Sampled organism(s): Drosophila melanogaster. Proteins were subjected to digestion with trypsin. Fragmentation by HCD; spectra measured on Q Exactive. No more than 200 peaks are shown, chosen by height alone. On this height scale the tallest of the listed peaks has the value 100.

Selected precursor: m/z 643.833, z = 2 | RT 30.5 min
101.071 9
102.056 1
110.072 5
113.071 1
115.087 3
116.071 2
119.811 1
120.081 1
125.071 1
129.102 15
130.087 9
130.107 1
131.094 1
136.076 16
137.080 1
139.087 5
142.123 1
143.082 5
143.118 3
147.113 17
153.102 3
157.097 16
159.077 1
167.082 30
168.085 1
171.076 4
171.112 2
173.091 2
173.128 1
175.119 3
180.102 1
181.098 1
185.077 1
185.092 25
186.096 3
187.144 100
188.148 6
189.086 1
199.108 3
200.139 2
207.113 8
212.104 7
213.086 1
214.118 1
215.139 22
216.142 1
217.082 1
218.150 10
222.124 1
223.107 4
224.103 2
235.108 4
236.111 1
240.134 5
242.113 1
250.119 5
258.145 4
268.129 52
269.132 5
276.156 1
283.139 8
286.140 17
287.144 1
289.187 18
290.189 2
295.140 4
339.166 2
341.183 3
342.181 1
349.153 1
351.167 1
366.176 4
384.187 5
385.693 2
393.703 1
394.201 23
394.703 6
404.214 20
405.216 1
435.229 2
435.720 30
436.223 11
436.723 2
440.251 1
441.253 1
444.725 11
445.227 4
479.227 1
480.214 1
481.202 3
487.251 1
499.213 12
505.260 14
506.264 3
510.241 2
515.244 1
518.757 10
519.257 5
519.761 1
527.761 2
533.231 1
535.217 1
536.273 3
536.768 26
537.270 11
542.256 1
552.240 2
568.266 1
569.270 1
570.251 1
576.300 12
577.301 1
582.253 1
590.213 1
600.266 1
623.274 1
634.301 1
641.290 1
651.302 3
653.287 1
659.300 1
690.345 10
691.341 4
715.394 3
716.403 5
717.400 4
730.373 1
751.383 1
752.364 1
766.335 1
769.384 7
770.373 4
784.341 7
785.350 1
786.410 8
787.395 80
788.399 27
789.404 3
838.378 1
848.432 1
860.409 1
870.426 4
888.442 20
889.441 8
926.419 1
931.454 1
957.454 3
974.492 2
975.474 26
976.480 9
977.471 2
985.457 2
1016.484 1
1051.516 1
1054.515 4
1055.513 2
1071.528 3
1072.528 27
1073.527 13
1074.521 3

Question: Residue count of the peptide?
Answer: 13 amino acid residues.

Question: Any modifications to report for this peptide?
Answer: The answer is yes: deamidation on N10.

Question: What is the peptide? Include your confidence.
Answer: TLPSTPNATN[Deamidated]AAK
Assignment confidence: 0.99

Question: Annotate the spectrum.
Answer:
115.087  internal AA-CO
129.102  y1-H2O+
130.087  y1-NH3+
130.107  y1-H2O+ isotope
143.082  internal AA
147.113  y1+
157.097  internal PS-CO
167.082  internal PS-H2O
168.085  internal PS-H2O isotope
171.076  internal ST-H2O
171.112  internal TP-CO
173.091  internal AT
181.098  internal TP-H2O
185.092  internal PS
186.096  internal PS isotope
187.144  a2+
188.148  a2+ isotope
189.086  internal ST
199.108  internal TP
200.139  y2-H2O+
212.104  internal PN
215.139  b2+
216.142  b2+ isotope
217.082  internal TN[Deamidated]
218.150  y2+
268.129  internal PST-H2O
269.132  internal PST-H2O isotope
283.139  internal PNA
286.140  internal PST
287.144  internal PST isotope
289.187  y3+
290.189  y3+ isotope
384.187  internal TPNA
394.201  y8++
394.703  y8++ isotope
404.214  y4+
405.216  y4+ isotope
435.720  y9-H2O++
436.223  y9-H2O++ isotope
436.723  y9-H2O++ 2nd isotope
444.725  y9++
445.227  y9++ isotope
487.251  y5-H2O+
499.213  internal PNATN[Deamidated]
505.260  y5+
506.264  y5+ isotope
527.761  y11-H2O++
536.768  y11++
537.270  y11++ isotope
570.251  internal PNATN[Deamidated]A
576.300  y6+
577.301  y6+ isotope
690.345  y7+
769.384  y8-H2O+
770.373  y8-NH3+
787.395  y8+
788.399  y8+ isotope
789.404  y8+ 2nd isotope
870.426  y9-H2O+
888.442  y9+
889.441  y9+ isotope
975.474  y10+
976.480  y10+ isotope
1051.516  b11-H2O+
1054.515  y11-H2O+
1055.513  y11-H2O+ isotope
1072.528  y11+
1073.527  y11+ isotope
1074.521  y11+ 2nd isotope

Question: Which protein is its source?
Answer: Flap endonuclease 1 (Fen1, Q7K7A9), residues 346 to 358.

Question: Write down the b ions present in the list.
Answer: b2.